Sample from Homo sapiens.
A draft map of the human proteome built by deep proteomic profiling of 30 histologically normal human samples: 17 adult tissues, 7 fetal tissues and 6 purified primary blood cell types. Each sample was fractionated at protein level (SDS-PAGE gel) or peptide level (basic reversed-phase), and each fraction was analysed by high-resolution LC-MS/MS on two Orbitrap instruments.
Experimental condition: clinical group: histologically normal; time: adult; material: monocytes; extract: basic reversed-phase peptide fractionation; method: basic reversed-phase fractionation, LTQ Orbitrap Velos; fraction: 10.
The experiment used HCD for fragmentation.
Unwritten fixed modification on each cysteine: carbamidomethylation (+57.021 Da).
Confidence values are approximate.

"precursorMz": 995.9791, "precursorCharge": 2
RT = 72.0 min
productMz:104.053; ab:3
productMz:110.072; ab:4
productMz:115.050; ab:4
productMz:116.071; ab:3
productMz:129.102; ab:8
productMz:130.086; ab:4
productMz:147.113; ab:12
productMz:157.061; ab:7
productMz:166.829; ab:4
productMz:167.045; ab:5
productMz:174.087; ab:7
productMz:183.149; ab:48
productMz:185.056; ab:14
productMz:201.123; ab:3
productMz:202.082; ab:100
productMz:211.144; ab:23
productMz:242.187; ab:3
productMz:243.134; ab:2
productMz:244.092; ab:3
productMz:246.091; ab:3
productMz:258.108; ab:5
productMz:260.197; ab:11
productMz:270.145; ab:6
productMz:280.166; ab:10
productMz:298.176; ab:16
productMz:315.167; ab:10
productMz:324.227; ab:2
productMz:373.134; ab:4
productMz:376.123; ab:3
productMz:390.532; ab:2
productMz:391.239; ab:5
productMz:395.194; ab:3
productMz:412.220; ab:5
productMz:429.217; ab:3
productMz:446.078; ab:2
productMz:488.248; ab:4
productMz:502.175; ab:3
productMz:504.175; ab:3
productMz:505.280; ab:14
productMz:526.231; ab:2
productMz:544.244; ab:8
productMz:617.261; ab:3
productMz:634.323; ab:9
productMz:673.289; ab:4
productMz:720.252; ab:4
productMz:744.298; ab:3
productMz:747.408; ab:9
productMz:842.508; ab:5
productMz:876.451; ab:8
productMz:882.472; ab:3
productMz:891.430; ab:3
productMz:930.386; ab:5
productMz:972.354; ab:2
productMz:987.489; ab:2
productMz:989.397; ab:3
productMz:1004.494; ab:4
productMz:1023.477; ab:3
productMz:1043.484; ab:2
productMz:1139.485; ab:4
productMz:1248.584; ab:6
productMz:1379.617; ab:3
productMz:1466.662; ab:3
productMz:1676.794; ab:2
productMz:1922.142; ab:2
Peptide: SNLPLSMDEQELENMLK
Match probability: 50%
Other possibilities: SNLPISMDEQELENMLK, probability 50%
Observed mass: 1989.944 Da
Annotated peaks for the leading candidate: 104.053 is imm M, 129.102 is y1-H2O, 130.086 is y1-NH3, 147.113 is y1, 174.087 is a2, 183.149 is LP-CO internal, 185.056 is b2-NH3, 201.123 is LS internal, 202.082 is b2, 211.144 is LP internal, 242.187 is y2-H2O, 243.134 is EL internal, 244.092 is EN internal, 246.091 is NM internal, 258.108 is EQ internal, 260.197 is y2, 280.166 is PLS-H2O internal, 298.176 is PLS internal, 315.167 is b3, 324.227 is LPL internal, 373.134 is DEQ internal, 391.239 is y3, 395.194 is b4-NH3, 412.220 is b4, 429.217 is PLSM internal, 502.175 is DEQE internal, 504.175 is MDEQ internal, 505.280 is y4, 544.244 is PLSMD internal, 634.323 is y5, 673.289 is PLSMDE internal, 747.408 is y6, 876.451 is y7, 987.489 is y8-NH3, 1248.584 is y10, 1379.617 is y11, 1466.662 is y12, 1676.794 is y14